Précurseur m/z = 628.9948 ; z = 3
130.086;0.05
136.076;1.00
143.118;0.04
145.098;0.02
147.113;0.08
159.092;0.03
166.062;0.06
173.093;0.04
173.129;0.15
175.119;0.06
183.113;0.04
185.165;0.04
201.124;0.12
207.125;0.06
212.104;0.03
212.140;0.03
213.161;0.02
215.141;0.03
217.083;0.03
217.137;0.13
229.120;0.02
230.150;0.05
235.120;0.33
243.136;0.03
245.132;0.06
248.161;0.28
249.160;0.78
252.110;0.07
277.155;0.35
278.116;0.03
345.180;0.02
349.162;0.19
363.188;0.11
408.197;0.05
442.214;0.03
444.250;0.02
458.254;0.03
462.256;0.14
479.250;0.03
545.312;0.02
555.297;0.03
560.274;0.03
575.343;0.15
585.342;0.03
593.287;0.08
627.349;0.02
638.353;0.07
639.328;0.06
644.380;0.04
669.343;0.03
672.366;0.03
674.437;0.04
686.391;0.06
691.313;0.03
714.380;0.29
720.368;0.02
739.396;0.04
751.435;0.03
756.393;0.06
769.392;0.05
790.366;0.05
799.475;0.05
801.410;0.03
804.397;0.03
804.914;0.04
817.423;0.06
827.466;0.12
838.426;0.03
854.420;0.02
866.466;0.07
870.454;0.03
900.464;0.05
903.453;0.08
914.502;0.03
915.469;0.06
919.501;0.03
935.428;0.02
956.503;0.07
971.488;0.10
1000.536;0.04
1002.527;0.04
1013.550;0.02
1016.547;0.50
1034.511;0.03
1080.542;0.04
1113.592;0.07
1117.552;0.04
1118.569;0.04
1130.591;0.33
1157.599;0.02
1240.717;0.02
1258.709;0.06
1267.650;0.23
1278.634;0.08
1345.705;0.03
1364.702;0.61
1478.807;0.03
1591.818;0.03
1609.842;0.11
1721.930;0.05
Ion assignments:
147.113,y1
248.161,y2
363.188,y3
462.256,y4
575.343,y5
919.501,y8
1016.547,y9
1130.591,y10
1267.650,y11
1364.702,y12
739.396,y13++
804.914,y14++
277.155,b2
408.197,b3
1080.542,b9
130.086,y1-NH3
230.150,y2-H2O
345.180,y3-H2O
173.093,y3-H2O++
444.250,y4-H2O
249.160,a2
185.165,int. VI-CO
207.125,int. PH-CO
212.104,int. NP
213.161,int. VI
217.083,int. DT
217.137,int. LM-CO
235.120,int. PH
245.132,int. LM
252.110,int. HN
349.162,int. PHN
442.214,int. PNMV
479.250,int. MLPH
555.297,int. PNMVI
136.076,imm Y
Best hit: YLMLPHNPNMVIVDTK
Posterior probability: 0.99
Next best: nothing close
PTMs: none | Elemental formula: C85H137N21O23S2 | Theoretical neutral mass: 1883.9638 Da | Share of listed intensity explained: 65% | Bond coverage: 13 of 15 | Measured neutral mass: 1883.963 Da

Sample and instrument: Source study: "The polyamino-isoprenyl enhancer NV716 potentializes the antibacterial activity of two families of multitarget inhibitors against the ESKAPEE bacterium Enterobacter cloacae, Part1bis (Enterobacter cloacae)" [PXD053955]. Organism: Enterobacter cloacae. The sample: strain: ATCC 23355; material: cell lysate; extract: streptavidin enrichment of click-labelled proteins. Digested with trypsin. Measured on Q Exactive Plus. Fragment m/z values are singly charged equivalents where a charge could be assigned, and as recorded otherwise.